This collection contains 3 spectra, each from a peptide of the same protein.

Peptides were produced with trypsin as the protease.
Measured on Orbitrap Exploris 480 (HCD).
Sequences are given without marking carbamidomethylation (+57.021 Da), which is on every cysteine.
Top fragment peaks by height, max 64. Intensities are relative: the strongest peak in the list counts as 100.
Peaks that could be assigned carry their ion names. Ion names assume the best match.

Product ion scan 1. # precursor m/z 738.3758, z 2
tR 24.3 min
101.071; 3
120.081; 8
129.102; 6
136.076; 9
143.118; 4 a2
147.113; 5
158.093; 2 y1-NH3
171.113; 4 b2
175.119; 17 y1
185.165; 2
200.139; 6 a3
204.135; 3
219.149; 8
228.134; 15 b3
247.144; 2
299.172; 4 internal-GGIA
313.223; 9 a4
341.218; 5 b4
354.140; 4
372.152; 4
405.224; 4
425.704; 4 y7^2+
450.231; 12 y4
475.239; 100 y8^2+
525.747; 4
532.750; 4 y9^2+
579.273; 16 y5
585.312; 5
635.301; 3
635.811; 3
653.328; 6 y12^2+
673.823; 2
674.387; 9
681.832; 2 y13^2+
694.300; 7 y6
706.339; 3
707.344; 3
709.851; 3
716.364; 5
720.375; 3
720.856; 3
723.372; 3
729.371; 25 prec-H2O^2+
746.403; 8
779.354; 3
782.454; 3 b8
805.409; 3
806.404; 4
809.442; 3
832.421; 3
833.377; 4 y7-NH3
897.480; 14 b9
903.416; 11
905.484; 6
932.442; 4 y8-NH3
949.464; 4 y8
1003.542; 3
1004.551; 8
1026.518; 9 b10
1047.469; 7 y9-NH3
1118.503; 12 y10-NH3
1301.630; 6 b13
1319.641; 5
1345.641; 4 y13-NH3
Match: IGGIADVRDETSSR
Estimated probability: 99%

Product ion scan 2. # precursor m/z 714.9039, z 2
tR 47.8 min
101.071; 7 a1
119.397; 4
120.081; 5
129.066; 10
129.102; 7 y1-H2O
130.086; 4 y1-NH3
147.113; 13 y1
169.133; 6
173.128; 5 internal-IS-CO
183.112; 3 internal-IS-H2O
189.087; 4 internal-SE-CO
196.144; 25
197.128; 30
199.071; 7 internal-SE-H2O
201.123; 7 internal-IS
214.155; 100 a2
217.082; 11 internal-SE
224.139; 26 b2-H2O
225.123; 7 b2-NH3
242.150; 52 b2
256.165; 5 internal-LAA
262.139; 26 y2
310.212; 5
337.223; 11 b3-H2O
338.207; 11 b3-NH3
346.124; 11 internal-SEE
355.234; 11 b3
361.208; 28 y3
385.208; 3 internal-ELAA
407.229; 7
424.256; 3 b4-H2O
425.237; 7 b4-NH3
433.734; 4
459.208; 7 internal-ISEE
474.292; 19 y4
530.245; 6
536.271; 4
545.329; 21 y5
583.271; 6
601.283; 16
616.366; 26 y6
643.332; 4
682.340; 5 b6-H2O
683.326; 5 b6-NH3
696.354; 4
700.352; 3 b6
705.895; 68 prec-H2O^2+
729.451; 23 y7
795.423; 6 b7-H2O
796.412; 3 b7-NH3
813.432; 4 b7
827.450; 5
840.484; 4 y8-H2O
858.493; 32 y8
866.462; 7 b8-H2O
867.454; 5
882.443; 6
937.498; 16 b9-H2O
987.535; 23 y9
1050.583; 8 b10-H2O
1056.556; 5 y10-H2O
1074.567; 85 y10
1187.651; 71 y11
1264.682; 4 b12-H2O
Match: QIISEELAAIVDK
Estimated probability: 99%

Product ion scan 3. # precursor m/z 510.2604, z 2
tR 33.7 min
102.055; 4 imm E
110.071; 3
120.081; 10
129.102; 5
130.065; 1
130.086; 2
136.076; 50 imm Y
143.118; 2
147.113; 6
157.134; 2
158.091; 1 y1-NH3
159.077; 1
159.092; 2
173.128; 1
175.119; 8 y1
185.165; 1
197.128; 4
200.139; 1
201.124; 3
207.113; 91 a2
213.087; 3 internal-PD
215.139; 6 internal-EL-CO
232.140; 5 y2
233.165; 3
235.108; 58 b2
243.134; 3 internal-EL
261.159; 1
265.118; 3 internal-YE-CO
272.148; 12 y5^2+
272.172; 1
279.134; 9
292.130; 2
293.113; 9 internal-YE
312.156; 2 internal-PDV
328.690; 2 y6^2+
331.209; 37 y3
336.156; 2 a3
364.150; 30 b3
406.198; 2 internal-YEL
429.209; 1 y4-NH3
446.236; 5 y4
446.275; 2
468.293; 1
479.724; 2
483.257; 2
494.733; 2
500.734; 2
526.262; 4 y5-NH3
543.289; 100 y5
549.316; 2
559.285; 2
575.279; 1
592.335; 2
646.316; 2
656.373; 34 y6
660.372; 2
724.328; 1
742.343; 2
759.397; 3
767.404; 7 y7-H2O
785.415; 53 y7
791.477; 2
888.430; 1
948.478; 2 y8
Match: AYELPDVGR
Estimated probability: 99%

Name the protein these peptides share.
DNA gyrase subunit A (gyrA, D6BB00, Streptomyces albidoflavus).

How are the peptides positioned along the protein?
IGGIADVRDETSSR (305-318), QIISEELAAIVDK (486-498), AYELPDVGR (590-598).

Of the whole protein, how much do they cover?
The sequence coverage is 36 of 875 residues, equal to 4%.